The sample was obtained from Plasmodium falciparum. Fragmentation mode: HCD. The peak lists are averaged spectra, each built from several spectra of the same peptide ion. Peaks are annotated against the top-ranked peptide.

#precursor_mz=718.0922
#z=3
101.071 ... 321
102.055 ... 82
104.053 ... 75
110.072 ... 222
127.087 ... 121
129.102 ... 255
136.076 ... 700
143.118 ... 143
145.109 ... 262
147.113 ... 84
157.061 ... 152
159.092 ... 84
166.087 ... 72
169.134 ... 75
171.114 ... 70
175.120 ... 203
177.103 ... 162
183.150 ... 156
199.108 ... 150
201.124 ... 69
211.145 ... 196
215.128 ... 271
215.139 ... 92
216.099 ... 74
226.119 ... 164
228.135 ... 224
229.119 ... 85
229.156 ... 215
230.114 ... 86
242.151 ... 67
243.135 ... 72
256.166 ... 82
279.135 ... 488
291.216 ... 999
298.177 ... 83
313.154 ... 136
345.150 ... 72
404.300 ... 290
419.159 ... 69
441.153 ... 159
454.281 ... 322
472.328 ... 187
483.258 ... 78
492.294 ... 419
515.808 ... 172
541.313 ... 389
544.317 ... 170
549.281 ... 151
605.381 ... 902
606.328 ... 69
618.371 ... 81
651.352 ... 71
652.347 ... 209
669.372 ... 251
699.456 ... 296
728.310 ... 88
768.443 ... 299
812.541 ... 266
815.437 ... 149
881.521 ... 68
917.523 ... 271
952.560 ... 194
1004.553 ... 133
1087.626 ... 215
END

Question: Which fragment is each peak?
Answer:
y1 +K[+144.1021]	291.216
y2 +Y	454.281
y3 +S	541.313
y4 +Q	669.372
y5 +V	768.443
y6 +L	881.521
y7 +A	952.560
y10^2+ +LGI	618.371
b3 +[+144.1021]-SLF	492.294
b4 +I	605.381
b7 +PTN	917.523
b9 +LG	1087.626
y4-18	651.352
y4-17	652.347
internal-LG-28	143.118
internal-LG	171.114
internal-IP-28	183.150
internal-PT	199.108
internal-IP	211.145
internal-TN	216.099
internal-NL	228.135
internal-GIA	242.151
internal-PTN	313.154
internal-PTNLG	483.258
immonium Q	101.071
immonium Y	136.076
cleaved tag	145.109

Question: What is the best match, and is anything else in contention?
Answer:
1. [+144.1021]-SLFIPTNLGIALVQSYK[+144.1021] (confidence 0.99)